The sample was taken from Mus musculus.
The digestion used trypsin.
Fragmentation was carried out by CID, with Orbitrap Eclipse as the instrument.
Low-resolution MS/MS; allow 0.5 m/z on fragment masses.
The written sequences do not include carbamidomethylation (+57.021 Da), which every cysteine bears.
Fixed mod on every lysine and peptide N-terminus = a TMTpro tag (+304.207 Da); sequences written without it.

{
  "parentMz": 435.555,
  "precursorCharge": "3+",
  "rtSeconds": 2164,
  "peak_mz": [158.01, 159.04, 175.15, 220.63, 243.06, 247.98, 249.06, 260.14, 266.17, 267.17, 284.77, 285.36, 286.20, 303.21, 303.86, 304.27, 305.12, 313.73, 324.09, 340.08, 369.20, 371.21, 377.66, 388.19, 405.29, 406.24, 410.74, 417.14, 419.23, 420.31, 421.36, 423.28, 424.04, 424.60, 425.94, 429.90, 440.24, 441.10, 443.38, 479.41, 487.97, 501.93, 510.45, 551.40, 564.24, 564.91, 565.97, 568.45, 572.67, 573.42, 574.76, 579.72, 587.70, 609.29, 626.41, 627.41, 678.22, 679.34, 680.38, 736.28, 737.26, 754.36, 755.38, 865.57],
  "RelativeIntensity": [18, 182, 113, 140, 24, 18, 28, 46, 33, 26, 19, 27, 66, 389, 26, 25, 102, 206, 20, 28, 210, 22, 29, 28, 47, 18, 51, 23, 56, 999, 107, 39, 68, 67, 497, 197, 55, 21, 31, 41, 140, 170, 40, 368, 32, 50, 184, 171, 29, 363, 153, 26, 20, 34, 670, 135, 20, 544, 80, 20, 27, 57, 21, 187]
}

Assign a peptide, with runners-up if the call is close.
  DMQWHQR: confident

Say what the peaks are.
b1+ (420.31), y4+ (626.41), b3+ (679.34), y2+ (303.21), b2+ (551.40), y4++ (313.73), parent-H2O+++ (429.90), b4+ (865.57), b6++ (565.97), immonium W (159.04), b5++ (501.93), y3++ (220.63), y4+ 13C (627.41), y1+ (175.15), b1+ 13C (421.36), b3+ 13C (680.38), y2-NH3+ (286.20), y5+ (754.36), y3+ (440.24), y3-NH3+ (423.28), y6++ (443.38), y3+ 13C (441.10), y5+ 13C (755.38)